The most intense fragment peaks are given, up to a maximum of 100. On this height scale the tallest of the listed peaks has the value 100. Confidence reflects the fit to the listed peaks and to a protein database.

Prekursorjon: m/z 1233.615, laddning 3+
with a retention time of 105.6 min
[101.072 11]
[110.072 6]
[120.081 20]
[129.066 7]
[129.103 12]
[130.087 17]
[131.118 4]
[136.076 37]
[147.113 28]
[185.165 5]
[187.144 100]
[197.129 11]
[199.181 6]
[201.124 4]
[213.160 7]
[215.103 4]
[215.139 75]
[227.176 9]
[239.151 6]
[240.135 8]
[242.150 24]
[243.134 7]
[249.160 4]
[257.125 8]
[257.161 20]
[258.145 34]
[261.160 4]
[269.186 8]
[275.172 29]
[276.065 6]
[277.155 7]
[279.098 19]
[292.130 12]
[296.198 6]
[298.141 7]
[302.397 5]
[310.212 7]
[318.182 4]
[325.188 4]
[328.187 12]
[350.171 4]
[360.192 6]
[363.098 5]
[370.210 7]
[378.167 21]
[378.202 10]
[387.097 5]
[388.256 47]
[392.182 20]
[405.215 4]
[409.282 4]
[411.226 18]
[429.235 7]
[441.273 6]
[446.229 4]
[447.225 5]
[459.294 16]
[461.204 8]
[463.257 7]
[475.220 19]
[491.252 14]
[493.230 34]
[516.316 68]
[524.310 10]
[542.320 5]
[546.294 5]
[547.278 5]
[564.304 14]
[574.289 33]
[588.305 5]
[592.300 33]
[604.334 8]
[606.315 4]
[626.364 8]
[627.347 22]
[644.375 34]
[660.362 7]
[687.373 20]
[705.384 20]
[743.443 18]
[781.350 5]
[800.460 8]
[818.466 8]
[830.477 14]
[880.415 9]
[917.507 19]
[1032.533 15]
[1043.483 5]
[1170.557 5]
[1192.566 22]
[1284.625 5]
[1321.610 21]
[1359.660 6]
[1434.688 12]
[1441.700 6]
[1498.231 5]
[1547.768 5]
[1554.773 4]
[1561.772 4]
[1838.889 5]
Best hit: TLYDVILYGLQEHSEVSGFLLEC(cam)DSSVQGALQK, confident, 99%
Modifications: carbamidomethylation on C23
Calculated monoisotopic mass: 3697.8185 Da
Share of listed intensity explained: 83%
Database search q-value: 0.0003
Taxon: Homo sapiens
Neutral mass: 3697.823 Da
Labelled peaks:
147.11 y1
275.17 y2
388.26 y3
459.29 y4
516.32 y5
644.38 y6
743.44 y7
830.48 y8
917.51 y9
1032.53 y10
1192.57 y11
1321.61 y12
1434.69 y13
1547.77 y14
1838.89 y17
1359.66 y25^2
215.14 b2
378.20 b3
493.23 b4
592.30 b5
705.38 b6
818.47 b7
129.10 y1-H2O
130.09 y1-NH3
257.16 y2-H2O
258.15 y2-NH3
627.35 y6-NH3
197.13 b2-H2O
360.19 b3-H2O
475.22 b4-H2O
574.29 b5-H2O
687.37 b6-H2O
800.46 b7-H2O
187.14 a2
564.30 a5
129.07 internal GA
185.17 internal VI-CO
199.18 internal IL-CO
213.16 internal VI
215.10 internal DV
227.18 internal IL
242.15 internal LQ
243.13 internal LE
249.16 internal LY-CO
257.13 internal QGA
261.16 internal FL
276.07 internal C(cam)D
277.16 internal LY
279.10 internal YD
292.13 internal SGF
318.18 internal GFL
328.19 internal DVI
363.10 internal C(cam)DS
370.21 internal QGAL
378.17 internal YDV
392.18 internal LYD
405.22 internal SGFL
441.27 internal DVIL
491.25 internal LYDV
101.07 imm. Q
110.07 imm. H
120.08 imm. F
136.08 imm. Y

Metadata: Material from Homo sapiens was analysed. Recorded for this sample: strain: U2OS; material: cells; treatment: MG132 (proteasome inhibitor); dose: 10 µM; time: 4 h; medium: DMEM with 10% fetal bovine serum; extract: diGly (K-ε-GG) antibody enrichment; fraction: pool P2. The proteins had been digested by trypsin. Precursors were fragmented using HCD; instrument: Q Exactive.